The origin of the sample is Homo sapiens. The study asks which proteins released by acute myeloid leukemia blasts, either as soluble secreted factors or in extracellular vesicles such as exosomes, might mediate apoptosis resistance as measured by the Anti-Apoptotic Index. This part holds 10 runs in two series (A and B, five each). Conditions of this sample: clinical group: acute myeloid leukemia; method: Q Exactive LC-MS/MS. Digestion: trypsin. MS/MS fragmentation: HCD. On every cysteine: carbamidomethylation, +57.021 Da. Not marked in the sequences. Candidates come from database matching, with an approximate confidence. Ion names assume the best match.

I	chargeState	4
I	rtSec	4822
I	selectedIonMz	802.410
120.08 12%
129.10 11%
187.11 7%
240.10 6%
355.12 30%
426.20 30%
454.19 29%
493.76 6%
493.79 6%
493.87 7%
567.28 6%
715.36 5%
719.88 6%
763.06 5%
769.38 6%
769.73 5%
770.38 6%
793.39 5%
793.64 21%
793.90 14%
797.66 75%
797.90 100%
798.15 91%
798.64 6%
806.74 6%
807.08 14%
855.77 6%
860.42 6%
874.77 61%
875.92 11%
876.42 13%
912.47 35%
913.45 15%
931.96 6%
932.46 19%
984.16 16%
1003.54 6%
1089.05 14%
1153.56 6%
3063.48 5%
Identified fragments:
860.42	y7
931.96	y16++
1089.05	y19++ +AN[+0.9840]K
1153.56	y20++ +E
769.38	y20+++
807.08	y21+++ +L
984.16	y26+++
806.74	b22+++
129.10	y1-H2O
913.45	y8-H2O
240.10	b2-NH3
355.12	b3-NH3
454.19	b4-NH3
567.28	b5-NH3
770.38	b7-H2O
797.90	prec-H2O++++
798.15	prec-NH3++++
120.08	imm. F
Interpretation: QQDVLGFLEAN[+0.9840]KIGFEEKDIAANEENRK (50%) or QQDVLGFLEANKIGFEEKDIAANEEN[+0.9840]RK (20%) or QQDVLGFLEANKIGFEEKDIAAN[+0.9840]EENRK (15%) or QQDVLGFLEANKIGFEEKDIAANEENRK isolated at M+1 (5%)
Protein match: Adapter SH3BGRL (SH3BGRL, O75368)
Protein's organism: Homo sapiens
Neutral mass: 3205.611 Da